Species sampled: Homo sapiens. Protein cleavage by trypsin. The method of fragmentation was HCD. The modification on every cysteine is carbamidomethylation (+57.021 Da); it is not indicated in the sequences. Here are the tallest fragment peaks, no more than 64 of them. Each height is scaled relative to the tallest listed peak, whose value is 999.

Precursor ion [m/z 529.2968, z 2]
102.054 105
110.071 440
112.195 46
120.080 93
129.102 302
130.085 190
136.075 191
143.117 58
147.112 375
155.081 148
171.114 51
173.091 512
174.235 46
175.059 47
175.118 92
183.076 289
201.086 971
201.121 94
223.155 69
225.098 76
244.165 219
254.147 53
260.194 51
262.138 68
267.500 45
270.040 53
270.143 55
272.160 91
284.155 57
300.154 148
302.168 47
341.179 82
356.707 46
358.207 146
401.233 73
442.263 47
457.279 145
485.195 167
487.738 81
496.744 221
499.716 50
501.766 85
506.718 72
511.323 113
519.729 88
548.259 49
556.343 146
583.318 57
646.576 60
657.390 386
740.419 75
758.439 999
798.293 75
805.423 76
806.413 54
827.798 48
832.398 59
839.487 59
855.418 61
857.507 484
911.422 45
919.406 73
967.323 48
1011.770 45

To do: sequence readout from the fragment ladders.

Precursor neutral mass is 1056.579 Da (m/z 529.2968, charge state 2+).

The y series is read from the C-terminus and starts from water plus a proton (19.018):
y1 147.112: +128.094 = K
y2 244.165: +97.053 = P
y3 358.207: +114.042 = N
y4 457.279: +99.072 = V
y5 556.343: +99.064 = V
y6 657.390: +101.047 = T
y7 758.439: +101.049 = T
y8 857.507: +99.068 = V
Final y -> MH+: 200.08 = a gap that fits A + E (order open)

Start at 1.007 (a proton) and follow the b series from the N-terminus:
b2 201.086: +200.079 = a gap that fits A + E (order open)
b3 300.154: +99.068 = V

Reading, N- to C-terminus: [gap 200.079]VTTVVNPK (unresolved stretches are given as masses).

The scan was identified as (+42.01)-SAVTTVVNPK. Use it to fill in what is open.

200.079 Da is (+42.01)-SA, whose residues add up to 200.080.
The peptide's calculated mass is 1056.582 Da.

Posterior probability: 0.99
Ion assignments: 147.112 y1 | 244.165 y2 | 358.207 y3 | 457.279 y4 | 556.343 y5 | 657.390 y6 | 758.439 y7 | 857.507 y8 | 201.086 b2 | 300.154 b3 | 129.102 y1-18 | 130.085 y1-17 | 341.179 y3-17 | 183.076 b2-18 | 102.054 a1 | 173.091 a2 | 272.160 a3 | 143.117 int AV-28 | 171.114 int AV | 201.121 int VT | 302.168 int VTT